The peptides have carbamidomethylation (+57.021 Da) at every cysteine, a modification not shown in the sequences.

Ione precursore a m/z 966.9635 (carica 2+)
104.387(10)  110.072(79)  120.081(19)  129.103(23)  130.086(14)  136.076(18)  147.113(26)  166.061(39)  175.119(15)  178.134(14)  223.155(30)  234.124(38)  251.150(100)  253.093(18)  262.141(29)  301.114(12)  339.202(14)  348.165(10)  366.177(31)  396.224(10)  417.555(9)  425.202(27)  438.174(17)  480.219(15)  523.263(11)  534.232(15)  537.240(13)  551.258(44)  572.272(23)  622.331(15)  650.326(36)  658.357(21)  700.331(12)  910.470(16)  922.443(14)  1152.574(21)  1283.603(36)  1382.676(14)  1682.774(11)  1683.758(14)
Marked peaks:
147.113 y1 +K
262.141 y2 +D
425.202 y3 +Y
572.272 y4 +F
700.331 y5 +Q
910.470 y7 +PL
1152.574 y10 +GQG
1283.603 y11 +M
1382.676 y12 +V
1682.774 y15 +DNA
251.150 b2 +LH
366.177 b3 +D
480.219 b4 +N
551.258 b5 +A
650.326 b6 +V
129.103 y1-H2O
130.086 y1-NH3
348.165 b3-H2O
534.232 b5-NH3
223.155 a2
523.263 a5
622.331 a6
253.093 int(HD)
301.114 int(DNA)
339.202 int(PLQ)
396.224 int(QGPL)
438.174 int(HDNA)
110.072 immonium H
120.081 immonium F
136.076 immonium Y
Hits: {"LHDNAVMGQGPLQFYDK": 0.99}
Molecular formula: C86H129N23O26S | Precursor mass error: -3.9 ppm | Bond coverage: 12 of 16 | Precursor neutral mass: 1931.912 Da | Residues whose order the peaks leave open: L1-H2, G8-G10, P11-L12

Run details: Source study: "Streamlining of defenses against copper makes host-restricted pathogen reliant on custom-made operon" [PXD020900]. Sampled organism(s): Bordetella bronchiseptica. Conditions of this sample: material: cells; medium: Stainer-Scholte medium. Protein cleavage by trypsin. Acquisition was done on Q Exactive.